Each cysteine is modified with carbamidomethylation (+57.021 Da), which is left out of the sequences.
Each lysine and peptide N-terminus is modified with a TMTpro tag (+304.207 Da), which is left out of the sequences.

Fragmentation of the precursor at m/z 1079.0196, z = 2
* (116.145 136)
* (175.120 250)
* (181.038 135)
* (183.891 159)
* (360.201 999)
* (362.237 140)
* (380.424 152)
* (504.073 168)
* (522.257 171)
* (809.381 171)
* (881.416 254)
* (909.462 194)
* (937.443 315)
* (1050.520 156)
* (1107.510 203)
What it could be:
#1 GCTEGQLPEATFSDGQR	very strong
Molecular formula: C83[13C]7H142N24[15N]2O33S
Calculated mass: 2156.0129 Da
Matched intensity: 69%
From protein: WD repeat-containing protein 81 (Wdr81, Q5ND34)
Precursor neutral mass: 2156.025 Da
Peak labels:
m/z 175.12: y1
m/z 360.20: y3
m/z 881.42: y8
m/z 1107.51: y10
m/z 362.24: b1
m/z 809.38: b5
m/z 937.44: b6
m/z 1050.52: b7

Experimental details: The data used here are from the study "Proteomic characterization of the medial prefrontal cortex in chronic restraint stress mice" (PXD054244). Organism(s): Mus musculus. The sample: material: medial prefrontal cortex. Enzymatic digestion was performed using trypsin. Data were collected on Orbitrap Fusion Lumos.